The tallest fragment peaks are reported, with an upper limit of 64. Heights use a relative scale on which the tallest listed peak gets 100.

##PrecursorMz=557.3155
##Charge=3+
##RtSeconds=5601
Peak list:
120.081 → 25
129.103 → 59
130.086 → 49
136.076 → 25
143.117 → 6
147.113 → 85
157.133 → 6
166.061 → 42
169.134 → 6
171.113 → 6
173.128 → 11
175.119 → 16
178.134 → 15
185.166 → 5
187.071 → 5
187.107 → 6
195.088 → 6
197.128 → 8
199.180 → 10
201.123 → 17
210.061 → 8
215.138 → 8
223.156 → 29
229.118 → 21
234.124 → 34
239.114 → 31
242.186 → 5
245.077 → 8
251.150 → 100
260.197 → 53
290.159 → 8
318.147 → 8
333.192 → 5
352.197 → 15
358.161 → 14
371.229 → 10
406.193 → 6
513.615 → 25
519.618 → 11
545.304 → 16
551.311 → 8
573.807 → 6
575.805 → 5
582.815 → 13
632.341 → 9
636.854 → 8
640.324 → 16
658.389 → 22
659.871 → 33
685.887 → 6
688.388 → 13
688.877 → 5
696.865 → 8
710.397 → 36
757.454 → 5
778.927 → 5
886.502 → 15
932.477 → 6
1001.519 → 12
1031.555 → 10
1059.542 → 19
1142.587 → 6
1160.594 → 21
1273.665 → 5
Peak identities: y1 147.113, y2 260.197, y11++ 659.871, y12++ 710.397, y13++ 778.927, y13+++ 519.618, b2 251.150, b3 352.197, y1-H2O 129.103, y1-NH3 130.086, y2-H2O 242.186, y3-H2O 371.229, b10-H2O++ 582.815, b11-H2O++ 632.341, b12-H2O++ 696.865, a2 223.156, precursor-H2O+++ 551.311, int(TV-CO) 173.128, int(TV) 201.123, int(VE) 229.118, int(HT) 239.114, imm(F) 120.081
Possible sequences: {"LHTPLRFESTVELK": "90%"}
Modified residues: none; Chemical formula: C76H124N20O22; Calculated monoisotopic mass: 1668.9199 Da; Error: +2.8 ppm; Bond coverage: 5 of 13; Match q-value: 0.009; Order not shown by the fragments: P4-E12

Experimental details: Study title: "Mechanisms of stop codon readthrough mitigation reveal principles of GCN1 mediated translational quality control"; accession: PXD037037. The study covers Caenorhabditis elegans and Homo sapiens. enzyme=trypsin. Spectra were acquired by HCD fragmentation; the instrument was Q Exactive HF.